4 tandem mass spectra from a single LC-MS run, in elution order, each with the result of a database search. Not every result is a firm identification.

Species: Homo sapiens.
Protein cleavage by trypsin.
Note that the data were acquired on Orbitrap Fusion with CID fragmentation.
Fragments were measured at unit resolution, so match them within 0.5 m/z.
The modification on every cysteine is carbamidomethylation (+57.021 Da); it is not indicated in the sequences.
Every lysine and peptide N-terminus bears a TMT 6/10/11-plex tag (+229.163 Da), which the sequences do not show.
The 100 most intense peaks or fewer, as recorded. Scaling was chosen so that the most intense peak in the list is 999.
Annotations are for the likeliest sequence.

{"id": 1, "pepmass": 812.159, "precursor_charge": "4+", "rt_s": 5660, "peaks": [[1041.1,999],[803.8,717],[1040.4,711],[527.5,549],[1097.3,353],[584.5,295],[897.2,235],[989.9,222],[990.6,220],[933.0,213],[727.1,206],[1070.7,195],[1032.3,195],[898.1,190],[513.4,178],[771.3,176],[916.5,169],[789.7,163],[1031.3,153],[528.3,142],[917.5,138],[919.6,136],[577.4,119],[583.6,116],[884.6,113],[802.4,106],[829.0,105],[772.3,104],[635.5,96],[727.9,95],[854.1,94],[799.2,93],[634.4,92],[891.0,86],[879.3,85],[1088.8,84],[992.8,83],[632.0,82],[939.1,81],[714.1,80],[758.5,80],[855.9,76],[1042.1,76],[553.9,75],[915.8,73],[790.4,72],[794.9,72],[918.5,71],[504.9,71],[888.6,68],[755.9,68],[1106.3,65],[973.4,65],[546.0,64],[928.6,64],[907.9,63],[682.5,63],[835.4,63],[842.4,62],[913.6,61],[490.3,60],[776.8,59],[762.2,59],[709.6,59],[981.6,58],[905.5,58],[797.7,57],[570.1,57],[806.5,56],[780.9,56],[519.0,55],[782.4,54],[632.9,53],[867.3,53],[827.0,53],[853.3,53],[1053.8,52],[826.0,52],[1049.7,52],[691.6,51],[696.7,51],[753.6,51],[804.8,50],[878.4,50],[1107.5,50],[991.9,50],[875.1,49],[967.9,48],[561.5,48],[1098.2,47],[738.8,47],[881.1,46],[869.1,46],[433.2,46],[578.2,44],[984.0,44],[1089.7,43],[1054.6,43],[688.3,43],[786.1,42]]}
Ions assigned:
y3 +GGK: 490.3
y4 +S: 577.4
y11²⁺: 632.0
y13²⁺ +WE: 789.7
y15²⁺ +SQ: 897.2
y17²⁺ +NA: 989.9
y18²⁺ +T: 1040.4
b4: 802.4
b5 +N: 916.5
b6²⁺ +H: 527.5
b8²⁺ +IT: 634.4
b10²⁺ +NA: 727.1
y4 iso1: 578.2
Likeliest peptide: VYYFNHITNASQWERPSGNSSSGGK picked at isotope +1 (50%); else VYYFNHITNASQ[Deamidated]WERPSGNSSSGGK (20%); else VYYFNHITN[Deamidated]ASQWERPSGNSSSGGK (5%); else VYYFNHITNASQWERPSGN[Deamidated]SSSGGK (5%); else anything else (20%)

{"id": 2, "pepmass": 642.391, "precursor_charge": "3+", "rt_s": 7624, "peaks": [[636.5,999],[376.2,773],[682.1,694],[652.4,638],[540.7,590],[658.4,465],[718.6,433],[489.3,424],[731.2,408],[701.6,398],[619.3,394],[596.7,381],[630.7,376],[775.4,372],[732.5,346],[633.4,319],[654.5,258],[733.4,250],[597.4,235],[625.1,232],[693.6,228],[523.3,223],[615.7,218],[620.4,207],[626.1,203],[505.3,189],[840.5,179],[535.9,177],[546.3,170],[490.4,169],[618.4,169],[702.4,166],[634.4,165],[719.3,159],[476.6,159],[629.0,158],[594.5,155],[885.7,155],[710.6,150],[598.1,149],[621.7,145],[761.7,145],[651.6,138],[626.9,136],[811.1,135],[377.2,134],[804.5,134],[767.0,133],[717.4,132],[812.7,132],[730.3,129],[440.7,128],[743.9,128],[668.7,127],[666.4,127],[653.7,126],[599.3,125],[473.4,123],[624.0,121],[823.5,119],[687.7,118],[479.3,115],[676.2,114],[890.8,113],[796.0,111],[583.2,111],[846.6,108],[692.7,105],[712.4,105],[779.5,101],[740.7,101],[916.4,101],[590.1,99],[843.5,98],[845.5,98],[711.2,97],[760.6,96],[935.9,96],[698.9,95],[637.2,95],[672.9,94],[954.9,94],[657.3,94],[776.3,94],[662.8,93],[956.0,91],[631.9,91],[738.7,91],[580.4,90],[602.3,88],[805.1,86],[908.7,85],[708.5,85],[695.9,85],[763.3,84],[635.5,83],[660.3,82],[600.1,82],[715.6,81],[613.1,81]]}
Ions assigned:
y1 +K: 376.2
y2 +L: 489.3
y3 +E: 618.4
y4 +N: 732.5
y5 +L: 845.5
b4: 666.4
b5 +L: 779.5
b8²⁺ +TAQ: 540.7
b9²⁺ +L: 596.7
b11²⁺ +NE: 718.6
b12²⁺ +L: 775.4
y1 iso1: 377.2
y2 iso1: 490.4
Likeliest peptide: LVSHLTAQLNELK picked at isotope +1 (60%); else LVSHLTAQ[Deamidated]LNELK (20%); else LVSHLTAQLN[Deamidated]ELK (5%)

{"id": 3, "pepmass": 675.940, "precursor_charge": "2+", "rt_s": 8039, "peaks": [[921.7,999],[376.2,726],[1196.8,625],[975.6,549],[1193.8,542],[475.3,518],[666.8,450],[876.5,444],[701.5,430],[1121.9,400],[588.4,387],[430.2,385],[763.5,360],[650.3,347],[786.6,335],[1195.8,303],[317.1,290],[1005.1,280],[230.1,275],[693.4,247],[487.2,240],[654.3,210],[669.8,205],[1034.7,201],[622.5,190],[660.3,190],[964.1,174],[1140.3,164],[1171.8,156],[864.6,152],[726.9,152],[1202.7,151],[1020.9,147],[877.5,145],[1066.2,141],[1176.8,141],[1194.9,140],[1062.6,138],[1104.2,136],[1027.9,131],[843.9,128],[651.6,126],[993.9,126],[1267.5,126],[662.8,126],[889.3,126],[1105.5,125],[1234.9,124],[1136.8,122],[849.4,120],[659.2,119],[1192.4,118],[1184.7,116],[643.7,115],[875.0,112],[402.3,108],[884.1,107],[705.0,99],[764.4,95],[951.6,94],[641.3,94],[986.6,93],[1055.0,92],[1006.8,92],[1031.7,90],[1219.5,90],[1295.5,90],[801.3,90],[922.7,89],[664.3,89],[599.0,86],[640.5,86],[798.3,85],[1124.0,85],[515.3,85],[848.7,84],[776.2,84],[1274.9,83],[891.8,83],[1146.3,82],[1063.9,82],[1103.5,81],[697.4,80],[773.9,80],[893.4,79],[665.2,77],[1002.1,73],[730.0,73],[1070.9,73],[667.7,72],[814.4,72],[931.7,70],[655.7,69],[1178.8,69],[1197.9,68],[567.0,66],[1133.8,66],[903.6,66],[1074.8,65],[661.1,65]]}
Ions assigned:
y1 +K: 376.2
y2 +V: 475.3
y3 +L: 588.4
y4 +L: 701.5
y5 +Y: 864.6
y6 +G: 921.7
y7 +I: 1034.7
b1 +S: 317.1
b2 +I: 430.2
b3 +G: 487.2
b4 +Y: 650.3
b5 +L: 763.5
b6 +L: 876.5
b7 +V: 975.6
y6-H2O: 903.6
a2: 402.3
prec-H2O²⁺: 666.8
b5 iso1: 764.4
b6 iso1: 877.5
y6 iso1: 922.7
Likeliest peptide: SIGYLLVK (99%)
Monoisotopic mass: 1349.8688 Da; Bond coverage: 7 of 7

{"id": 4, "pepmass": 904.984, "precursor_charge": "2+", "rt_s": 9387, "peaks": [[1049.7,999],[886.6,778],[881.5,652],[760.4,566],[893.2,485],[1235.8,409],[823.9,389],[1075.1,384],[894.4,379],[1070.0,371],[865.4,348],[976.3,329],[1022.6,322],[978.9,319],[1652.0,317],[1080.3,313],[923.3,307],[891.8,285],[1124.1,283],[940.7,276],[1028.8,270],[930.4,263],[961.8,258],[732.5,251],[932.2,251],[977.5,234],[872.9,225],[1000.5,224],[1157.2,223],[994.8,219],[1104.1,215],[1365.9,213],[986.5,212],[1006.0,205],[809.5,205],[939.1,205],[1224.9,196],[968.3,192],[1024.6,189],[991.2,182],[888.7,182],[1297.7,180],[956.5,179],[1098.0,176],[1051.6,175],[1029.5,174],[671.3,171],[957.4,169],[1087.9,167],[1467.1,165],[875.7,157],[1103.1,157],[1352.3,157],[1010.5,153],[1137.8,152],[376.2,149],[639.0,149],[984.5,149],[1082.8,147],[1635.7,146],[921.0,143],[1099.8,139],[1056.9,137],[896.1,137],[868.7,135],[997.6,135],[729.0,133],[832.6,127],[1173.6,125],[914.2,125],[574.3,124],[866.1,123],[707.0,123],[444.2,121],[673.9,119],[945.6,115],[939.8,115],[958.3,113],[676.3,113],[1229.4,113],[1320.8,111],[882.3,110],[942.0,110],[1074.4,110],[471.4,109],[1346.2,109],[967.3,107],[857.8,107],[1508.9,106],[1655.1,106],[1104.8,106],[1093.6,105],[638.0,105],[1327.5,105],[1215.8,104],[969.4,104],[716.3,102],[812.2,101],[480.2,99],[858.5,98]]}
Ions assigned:
y1 +K: 376.2
y4 +SVN: 676.3
y5 +F: 823.9
y7 +PE: 1049.7
y8 +W: 1235.8
y10 +SW: 1508.9
b3 +ASW: 574.3
b4 +W: 760.4
b6 +PE: 986.5
a4: 732.5
prec-H2O²⁺: 896.1
Likeliest peptide: ASWWPEFSVNK (50%); else anything else (50%)